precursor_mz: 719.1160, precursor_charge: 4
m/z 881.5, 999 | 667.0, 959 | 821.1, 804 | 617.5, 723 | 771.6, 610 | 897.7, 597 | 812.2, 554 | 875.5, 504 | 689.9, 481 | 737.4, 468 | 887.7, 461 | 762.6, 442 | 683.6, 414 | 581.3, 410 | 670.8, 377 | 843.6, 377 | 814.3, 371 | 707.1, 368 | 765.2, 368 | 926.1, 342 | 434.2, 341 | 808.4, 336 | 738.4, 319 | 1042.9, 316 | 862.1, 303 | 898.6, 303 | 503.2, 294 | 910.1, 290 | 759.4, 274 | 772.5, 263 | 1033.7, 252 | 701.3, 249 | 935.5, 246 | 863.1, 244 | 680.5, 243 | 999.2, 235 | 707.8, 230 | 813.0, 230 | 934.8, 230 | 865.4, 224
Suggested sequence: TIAAAQYASGADIVYQVAGGTGAGVFSEAK
Assignment confidence: 0.90
Molecular formula: C127H197N33O43
Monoisotopic mass: 2872.4243 Da
Peak labels: {"434.2": "y4", "581.3": "y5", "680.5": "y6", "737.4": "y7", "808.4": "y8", "865.4": "y9", "689.9": "y15²⁺", "771.6": "y16²⁺", "821.1": "y17²⁺", "999.2": "y21²⁺", "1042.9": "y22²⁺", "862.1": "b17²⁺", "897.7": "b18²⁺", "926.1": "b19²⁺", "701.3": "b7-H2O", "503.2": "b11²⁺ or y11-H2O²⁺", "1033.7": "b22²⁺ or y22-H2O²⁺"}

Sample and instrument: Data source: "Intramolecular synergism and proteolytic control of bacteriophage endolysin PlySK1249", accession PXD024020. The study's record names Streptococcus agalactiae FSL S3-026 and Streptococcus dysgalactiae subsp. equisimilis SK1249. The study examines how the multidomain architecture of the Streptococcus dysgalactiae phage endolysin PlySK1249 (amidase, LysM binding and CHAP endopeptidase domains) contributes to lysis and how host cell wall proteases cleave it. LC-MS/MS was used for three purposes: peptidoglycan digests from the full enzyme and truncated constructs, gel bands of proteolysed endolysin, and size-exclusion fractions of a cell wall protein extract, to identify the proteases. The proteins underwent trypsin digestion. Fragment tolerance: 0.5 m/z.